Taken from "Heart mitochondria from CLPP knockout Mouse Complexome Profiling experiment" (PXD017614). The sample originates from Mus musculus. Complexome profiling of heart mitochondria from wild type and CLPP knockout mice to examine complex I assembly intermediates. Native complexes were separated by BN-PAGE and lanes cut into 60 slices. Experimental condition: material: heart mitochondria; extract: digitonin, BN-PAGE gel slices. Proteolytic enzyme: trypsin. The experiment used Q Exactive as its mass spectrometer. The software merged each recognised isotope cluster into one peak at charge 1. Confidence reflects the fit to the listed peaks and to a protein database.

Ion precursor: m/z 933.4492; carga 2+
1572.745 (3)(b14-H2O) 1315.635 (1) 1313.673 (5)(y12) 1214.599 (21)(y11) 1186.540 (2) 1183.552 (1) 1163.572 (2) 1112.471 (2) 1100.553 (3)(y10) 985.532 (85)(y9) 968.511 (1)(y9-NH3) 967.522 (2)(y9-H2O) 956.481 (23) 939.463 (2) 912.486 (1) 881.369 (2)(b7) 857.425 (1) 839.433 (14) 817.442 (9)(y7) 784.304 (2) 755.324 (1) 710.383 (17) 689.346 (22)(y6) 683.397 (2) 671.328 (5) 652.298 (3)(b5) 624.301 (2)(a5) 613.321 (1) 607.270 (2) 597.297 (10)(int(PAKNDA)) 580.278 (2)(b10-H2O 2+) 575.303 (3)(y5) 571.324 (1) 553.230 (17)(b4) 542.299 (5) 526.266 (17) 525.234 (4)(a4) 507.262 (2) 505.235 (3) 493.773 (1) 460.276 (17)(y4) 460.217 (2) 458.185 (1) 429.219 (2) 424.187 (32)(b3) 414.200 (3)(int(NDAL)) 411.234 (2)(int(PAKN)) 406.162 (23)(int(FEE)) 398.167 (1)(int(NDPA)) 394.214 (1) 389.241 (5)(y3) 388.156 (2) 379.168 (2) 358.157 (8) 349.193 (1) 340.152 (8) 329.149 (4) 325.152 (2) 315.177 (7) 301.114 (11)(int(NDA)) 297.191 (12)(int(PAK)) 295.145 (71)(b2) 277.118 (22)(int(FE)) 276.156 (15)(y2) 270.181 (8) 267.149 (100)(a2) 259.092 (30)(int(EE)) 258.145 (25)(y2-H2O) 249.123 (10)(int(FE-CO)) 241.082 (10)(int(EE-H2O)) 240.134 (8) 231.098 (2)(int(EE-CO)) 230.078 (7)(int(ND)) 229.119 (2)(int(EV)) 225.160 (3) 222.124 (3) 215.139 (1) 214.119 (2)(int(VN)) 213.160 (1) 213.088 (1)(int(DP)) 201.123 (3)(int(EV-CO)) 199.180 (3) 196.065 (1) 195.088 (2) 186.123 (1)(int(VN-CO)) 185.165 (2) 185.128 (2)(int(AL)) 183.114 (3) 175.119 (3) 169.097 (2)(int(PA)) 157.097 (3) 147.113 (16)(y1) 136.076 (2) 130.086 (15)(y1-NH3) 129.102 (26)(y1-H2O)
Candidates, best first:
  FFEEVNDPAKNDALEK 0.99
Formula: C83H124N20O29; Error: -0.2 ppm; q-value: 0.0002; Taxon: Mus musculus; Precursor neutral mass: 1864.884 Da